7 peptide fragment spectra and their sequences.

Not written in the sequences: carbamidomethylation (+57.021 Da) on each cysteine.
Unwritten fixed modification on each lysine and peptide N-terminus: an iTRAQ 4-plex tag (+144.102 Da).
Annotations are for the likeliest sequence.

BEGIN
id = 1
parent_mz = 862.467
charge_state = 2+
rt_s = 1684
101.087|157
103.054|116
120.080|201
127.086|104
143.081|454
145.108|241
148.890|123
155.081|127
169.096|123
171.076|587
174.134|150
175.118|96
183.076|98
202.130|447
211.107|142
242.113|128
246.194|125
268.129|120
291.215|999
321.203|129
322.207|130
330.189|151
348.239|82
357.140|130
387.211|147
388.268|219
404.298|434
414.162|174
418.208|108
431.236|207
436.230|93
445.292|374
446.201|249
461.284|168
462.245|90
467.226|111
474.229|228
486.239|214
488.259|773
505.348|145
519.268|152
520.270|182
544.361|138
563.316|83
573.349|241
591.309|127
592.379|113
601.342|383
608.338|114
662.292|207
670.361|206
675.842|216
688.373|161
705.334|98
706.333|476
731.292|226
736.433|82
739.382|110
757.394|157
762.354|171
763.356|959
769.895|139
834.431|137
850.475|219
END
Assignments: y(1) 291.215, y(2) 404.298, y(3) 505.348, y(4) 592.379, y(6) 736.433, y(8) 850.475, b(4) 431.236, b(5) 488.259, b(6) 601.342, b(7) 688.373, b(7)-H2O 670.361, b(8)-H2O 757.394, a(6) 573.349, intact tag 145.108
What it could be: {"ATGGGLSSVGGGSSTIK": 0.99}
Species: Homo sapiens | Residues the ladder does not order: A1-G4, S8-V9, G12-S13

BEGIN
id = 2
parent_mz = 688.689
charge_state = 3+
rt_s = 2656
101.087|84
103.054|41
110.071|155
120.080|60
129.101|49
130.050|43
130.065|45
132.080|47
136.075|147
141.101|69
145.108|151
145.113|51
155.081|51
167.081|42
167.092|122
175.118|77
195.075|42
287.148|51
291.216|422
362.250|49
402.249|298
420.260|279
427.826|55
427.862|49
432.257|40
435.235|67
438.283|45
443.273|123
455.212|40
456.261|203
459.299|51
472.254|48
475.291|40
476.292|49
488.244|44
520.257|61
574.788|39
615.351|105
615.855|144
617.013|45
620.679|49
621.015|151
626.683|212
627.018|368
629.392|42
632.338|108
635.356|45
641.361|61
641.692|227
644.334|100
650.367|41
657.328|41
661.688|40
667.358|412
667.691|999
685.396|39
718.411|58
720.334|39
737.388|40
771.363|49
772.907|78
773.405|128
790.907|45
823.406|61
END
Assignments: y(1) 291.216, y(2) 420.260, y(4) 632.338, y(10)^2+ 615.351, y(12)^2+ 737.388, y(13)^2+ 772.907, b(3) 520.257, b(5) 720.334, y(2)-H2O 402.249, y(7)-NH3^2+ 472.254, b(3)-CH4SO 456.261, b(6)-CH4SO 771.363, precursor-CH4SO^3+ 667.358, intact tag 145.108, y(10)^2+ isotope 615.855, y(13)^2+ isotope 773.405
What it could be: {"M(+15.99)LDAEDIVGTARPDEK": 0.90}
Species: Homo sapiens | Residues the ladder does not order: M1-D3, I7-R12, P13-D14

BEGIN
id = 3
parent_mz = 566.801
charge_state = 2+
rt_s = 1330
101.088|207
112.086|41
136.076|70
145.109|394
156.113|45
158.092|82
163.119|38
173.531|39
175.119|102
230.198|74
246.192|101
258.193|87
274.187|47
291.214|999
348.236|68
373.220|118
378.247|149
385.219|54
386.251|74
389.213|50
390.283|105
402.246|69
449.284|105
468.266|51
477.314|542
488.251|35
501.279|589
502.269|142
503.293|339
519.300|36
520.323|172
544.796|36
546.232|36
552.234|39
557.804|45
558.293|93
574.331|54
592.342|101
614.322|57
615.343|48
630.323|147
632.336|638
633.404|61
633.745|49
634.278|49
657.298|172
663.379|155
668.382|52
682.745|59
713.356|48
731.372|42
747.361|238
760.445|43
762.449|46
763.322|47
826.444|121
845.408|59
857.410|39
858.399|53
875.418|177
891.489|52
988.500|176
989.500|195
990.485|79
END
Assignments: y(1) 175.119, y(3) 402.246, y(4) 503.293, y(5) 632.336, y(6) 747.361, y(7) 875.418, b(1) 258.193, b(2) 386.251, b(3) 501.279, b(4) 630.323, b(5) 731.372, b(6) 845.408, y(1)-NH3 158.092, y(3)-NH3 385.219, y(5)-H2O 614.322, y(7)-H2O 857.410, y(7)-NH3 858.399, b(5)-H2O 713.356, a(1) 230.198, precursor-H2O^2+ 557.804, precursor-NH3^2+ 558.293, immonium R-NH3 112.086, intact tag 145.109
What it could be: {"LQDETNLR": 0.90}
Species: Homo sapiens | Residues the ladder does not order: none

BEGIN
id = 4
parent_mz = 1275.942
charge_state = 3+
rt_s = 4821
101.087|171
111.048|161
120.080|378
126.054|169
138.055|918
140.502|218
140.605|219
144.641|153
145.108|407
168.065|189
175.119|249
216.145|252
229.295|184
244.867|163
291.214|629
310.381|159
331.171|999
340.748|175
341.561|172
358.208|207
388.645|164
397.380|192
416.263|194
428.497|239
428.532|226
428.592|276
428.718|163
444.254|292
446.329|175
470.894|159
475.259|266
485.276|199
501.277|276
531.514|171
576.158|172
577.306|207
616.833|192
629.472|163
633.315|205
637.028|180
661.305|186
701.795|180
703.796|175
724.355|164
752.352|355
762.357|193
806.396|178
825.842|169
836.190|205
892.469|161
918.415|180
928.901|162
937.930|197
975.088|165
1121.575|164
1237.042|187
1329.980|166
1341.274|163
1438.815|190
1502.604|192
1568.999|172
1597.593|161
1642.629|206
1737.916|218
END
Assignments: y(1) 175.119, y(4) 475.259, b(1) 216.145, b(2) 331.171, b(3) 444.254, b(4) 501.277, b(5) 661.305, b(6) 762.357, b(12)^2+ 724.355, a(3) 416.263, a(5) 633.315, immonium F 120.080, intact tag 145.108
What it could be: {"ADIGCTPGSGKDYAGVFSDAGLTFTSSSGQQTAQR": 0.90}
Species: Homo sapiens | Residues the ladder does not order: P7-D12, Y13-Q31, T32-Q34

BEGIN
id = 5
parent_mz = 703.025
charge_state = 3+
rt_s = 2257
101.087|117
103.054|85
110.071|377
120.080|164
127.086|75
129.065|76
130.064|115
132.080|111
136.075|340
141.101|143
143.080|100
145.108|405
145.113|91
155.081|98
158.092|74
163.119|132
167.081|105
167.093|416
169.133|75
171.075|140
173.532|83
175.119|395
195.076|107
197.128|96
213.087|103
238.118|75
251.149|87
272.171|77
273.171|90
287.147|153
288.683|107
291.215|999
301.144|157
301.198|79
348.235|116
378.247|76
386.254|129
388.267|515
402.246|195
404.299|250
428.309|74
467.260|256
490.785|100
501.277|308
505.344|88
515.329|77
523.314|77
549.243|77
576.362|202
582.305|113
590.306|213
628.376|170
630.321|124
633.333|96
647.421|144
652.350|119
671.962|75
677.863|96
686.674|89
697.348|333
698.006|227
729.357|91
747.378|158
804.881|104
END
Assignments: y(1) 291.215, y(3) 576.362, y(3)^2+ 288.683, y(6)^2+ 467.260, y(8)^2+ 582.305, b(1) 273.171, b(2) 386.254, b(3) 523.314, b(4) 652.350, precursor-NH3^3+ 697.348, immonium H 110.071, immonium Y 136.075, intact tag 145.108
What it could be: {"QLHEYETELEDERK": 0.99}
Species: Homo sapiens | Residues the ladder does not order: Y5-E6, T7-E8, L9-D11, E12-R13

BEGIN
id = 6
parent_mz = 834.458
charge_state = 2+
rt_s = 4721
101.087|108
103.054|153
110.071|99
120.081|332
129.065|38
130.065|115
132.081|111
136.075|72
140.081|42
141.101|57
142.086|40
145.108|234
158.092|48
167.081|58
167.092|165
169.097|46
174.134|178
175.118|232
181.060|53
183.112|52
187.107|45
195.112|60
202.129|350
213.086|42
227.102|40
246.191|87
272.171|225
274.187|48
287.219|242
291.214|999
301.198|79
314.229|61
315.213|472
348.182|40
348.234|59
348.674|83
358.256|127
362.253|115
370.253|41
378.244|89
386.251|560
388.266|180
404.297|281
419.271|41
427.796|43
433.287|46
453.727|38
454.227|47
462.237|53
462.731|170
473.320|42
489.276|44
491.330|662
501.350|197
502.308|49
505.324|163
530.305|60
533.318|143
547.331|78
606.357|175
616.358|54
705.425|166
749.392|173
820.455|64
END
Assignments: y(1) 291.214, y(2) 404.297, y(3) 491.330, y(4) 606.357, y(5) 705.425, y(6) 820.455, b(1) 202.129, b(2) 315.213, b(3) 386.251, b(4) 533.318, b(6) 749.392, y(1)-NH3 274.187, y(3)-H2O 473.320, b(5)-H2O 616.358, a(1) 174.134, a(2) 287.219, a(3) 358.256, a(4) 505.324, immonium F 120.081, intact tag 145.108
What it could be: {"GLAFTDVDVDSIK": 0.99}
Species: Homo sapiens | Residues the ladder does not order: T5-D6

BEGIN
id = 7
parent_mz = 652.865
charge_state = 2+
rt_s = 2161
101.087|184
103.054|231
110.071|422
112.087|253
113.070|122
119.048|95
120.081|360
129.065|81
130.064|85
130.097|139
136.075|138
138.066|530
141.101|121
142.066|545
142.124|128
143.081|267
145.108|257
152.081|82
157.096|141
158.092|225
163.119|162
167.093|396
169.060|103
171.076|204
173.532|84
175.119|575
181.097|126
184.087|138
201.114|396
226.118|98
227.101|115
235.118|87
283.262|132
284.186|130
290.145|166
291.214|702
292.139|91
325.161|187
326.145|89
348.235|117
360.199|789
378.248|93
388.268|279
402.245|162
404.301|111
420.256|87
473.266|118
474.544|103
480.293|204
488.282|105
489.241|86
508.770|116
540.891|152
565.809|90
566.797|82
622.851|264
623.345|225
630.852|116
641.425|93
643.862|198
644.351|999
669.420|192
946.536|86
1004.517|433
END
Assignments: y(1) 175.119, y(3) 360.199, y(4) 489.241, y(9) 1004.517, b(5) 669.420, b(7)^2+ 473.266, b(9)^2+ 565.809, y(1)-NH3 158.092, a(5) 641.425, precursor-H2O^2+ 643.862, precursor-NH3^2+ 644.351, immonium R-NH3 112.087, immonium F 120.081, intact tag 145.108
What it could be: {"RPTGLFEGQR": 0.99}
Species: Homo sapiens | Residues the ladder does not order: P2-L5, G8-Q9

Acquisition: Material from Homo sapiens was analysed. Recorded for this sample: material: brain vessel tissue; groups in itraq mix: control and three intracranial aneurysm subgroups (pooled). Proteolysis: trypsin. Fragmentation: HCD; instrument: LTQ Orbitrap.